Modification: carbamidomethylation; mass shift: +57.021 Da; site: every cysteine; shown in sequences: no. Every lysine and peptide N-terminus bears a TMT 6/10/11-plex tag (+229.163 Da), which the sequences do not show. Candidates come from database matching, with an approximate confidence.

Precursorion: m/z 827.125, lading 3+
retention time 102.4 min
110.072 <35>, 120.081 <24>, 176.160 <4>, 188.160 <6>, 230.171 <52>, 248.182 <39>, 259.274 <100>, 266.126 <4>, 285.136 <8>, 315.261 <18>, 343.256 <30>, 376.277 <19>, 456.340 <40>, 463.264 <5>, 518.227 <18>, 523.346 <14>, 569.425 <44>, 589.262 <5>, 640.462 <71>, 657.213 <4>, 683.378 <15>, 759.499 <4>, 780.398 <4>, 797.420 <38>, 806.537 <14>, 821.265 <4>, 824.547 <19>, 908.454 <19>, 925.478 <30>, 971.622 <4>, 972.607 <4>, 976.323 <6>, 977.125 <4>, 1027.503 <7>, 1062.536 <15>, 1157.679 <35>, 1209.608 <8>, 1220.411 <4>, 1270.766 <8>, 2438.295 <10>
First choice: IIIAPSFADIFHQNCFK
Estimated confidence: 99%
Chemical formula: C111[13C]8H181N25[15N]2O28S
Monoisotopic mass: 2478.3499 Da
Bonds covered: 14 of 16
Marked peaks:
  376.28 y1
  523.35 y2
  683.38 y3
  797.42 y4
  925.48 y5
  1062.54 y6
  1209.61 y7
  343.26 b1
  456.34 b2
  569.43 b3
  640.46 b4
  824.55 b6
  971.62 b7
  1157.68 b9
  1270.77 b10
  780.40 y4-NH3
  908.45 y5-NH3
  806.54 b6-H2O
  315.26 a1
  266.13 int(HQ)
  285.14 int(FH)
  518.23 int(PSFAD)
  110.07 imm. H
  120.08 imm. F
  230.17 whole tag

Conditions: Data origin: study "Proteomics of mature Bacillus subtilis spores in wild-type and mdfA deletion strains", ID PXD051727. Sampled organism(s): Bacillus subtilis PY79. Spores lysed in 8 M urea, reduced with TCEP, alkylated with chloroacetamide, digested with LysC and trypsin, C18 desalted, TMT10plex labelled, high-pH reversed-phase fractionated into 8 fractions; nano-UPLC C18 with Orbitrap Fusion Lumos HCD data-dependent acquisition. Conditions of this sample: strain: PY79; material: mature spores; extract: high pH reversed-phase peptide fraction; fraction: 8. Protease used: trypsin.